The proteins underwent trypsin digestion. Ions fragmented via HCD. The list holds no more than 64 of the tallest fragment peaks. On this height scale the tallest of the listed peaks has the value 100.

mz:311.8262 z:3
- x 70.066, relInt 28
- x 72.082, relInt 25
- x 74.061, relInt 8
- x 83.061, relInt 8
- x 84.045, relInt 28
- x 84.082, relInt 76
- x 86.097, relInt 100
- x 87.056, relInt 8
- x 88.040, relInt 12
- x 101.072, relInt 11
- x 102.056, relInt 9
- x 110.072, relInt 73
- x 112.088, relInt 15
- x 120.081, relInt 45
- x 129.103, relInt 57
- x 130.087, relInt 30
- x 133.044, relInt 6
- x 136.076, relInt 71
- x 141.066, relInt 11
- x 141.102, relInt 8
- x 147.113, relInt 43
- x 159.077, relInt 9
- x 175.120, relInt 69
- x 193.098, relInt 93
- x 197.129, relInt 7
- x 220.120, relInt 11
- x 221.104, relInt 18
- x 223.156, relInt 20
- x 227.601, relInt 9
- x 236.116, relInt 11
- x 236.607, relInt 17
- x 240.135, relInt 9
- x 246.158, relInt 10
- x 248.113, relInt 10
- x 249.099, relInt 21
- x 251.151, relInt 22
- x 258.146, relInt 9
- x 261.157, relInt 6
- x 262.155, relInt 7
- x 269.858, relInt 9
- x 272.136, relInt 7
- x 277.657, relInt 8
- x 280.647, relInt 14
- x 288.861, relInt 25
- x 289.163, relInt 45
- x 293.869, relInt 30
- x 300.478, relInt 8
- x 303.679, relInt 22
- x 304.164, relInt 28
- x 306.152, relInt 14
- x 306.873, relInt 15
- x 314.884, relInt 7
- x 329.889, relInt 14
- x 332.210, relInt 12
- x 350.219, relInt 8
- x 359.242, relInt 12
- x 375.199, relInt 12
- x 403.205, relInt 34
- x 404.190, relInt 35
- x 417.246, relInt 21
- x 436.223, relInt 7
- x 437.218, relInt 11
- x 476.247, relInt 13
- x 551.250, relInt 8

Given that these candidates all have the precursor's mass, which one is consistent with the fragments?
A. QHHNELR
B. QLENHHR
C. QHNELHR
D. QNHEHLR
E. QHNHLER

QHNHLER, candidate E. How many b and y ions does each candidate match? 3 for A, 2 for B, 3 for C, 3 for D and 5 for E.

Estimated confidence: high
Peak assignments: 84.05 imm(E-H2O); 86.10 imm(L/I); 87.06 imm(N); 101.07 a1; 102.06 imm(E); 110.07 imm(H); 112.09 imm(R-NH3); 175.12 y1; 248.11 b2-H2O; 249.10 b2-NH3; 277.66 y4++; 304.16 y2; 306.15 prec-NH3+++; 403.21 y6++; 417.25 y3